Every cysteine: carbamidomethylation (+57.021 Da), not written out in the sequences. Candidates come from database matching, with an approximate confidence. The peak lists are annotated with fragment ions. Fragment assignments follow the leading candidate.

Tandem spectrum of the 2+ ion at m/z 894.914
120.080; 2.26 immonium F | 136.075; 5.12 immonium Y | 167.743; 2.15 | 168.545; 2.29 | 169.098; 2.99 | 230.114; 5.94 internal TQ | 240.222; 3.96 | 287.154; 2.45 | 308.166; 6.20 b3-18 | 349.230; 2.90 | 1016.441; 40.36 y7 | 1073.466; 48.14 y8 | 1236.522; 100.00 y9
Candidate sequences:
1) [Gln->pyro-Glu]-QITQVYGFYEECLR | 0.60
Neutral mass: 1787.813 Da

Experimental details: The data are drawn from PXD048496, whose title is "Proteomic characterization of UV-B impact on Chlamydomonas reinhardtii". The sample is from Chlamydomonas reinhardtii. Cells disrupted with glass beads; membrane-enriched pellet solubilized in SDS/Laemmli, stacked in NuPAGE gel, in-gel trypsin digestion; nanoLC-MS/MS on a C18 column with 120-min gradient, Q Exactive HF, label-free. Sample conditions: material: cells, membrane-enriched pellet; treatment: UV-B; time: 16 h; medium: High Salt Medium. Protein cleavage by trypsin. Analysis was carried out on Q Exactive HF.